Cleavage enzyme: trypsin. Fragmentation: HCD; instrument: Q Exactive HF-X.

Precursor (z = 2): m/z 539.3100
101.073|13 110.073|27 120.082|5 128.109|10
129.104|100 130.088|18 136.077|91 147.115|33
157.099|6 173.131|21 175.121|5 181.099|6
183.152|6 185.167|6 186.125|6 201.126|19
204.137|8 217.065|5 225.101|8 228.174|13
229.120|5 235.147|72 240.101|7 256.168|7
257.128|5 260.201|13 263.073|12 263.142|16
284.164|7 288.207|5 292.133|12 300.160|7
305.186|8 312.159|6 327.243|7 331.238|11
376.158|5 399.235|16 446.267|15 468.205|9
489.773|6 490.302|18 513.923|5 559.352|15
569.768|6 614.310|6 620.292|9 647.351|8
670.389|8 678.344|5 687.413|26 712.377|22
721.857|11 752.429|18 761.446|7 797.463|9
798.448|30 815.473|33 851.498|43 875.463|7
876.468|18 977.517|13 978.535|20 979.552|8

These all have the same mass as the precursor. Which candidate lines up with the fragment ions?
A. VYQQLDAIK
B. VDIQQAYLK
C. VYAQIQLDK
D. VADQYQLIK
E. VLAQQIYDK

Option A: VYQQLDAIK.

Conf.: secure
Matched peaks: 147.115 [y1 +K], 260.201 [y2 +I], 331.238 [y3 +A], 446.267 [y4 +D], 559.352 [y5 +L], 687.413 [y6 +Q], 815.473 [y7 +Q], 978.535 [y8 +Y], 489.773 [y8++], 263.142 [b2 +VY], 129.104 [y1-H2O], 130.088 [y1-NH3], 670.389 [y6-NH3], 797.463 [y7-H2O], 798.448 [y7-NH3], 399.235 [y7-H2O++], 235.147 [a2], 201.126 [int LD-CO], 229.120 [int LD], 257.128 [int QQ], 292.133 [int YQ], 300.160 [int LDA], 101.073 [immonium Q], 136.077 [immonium Y]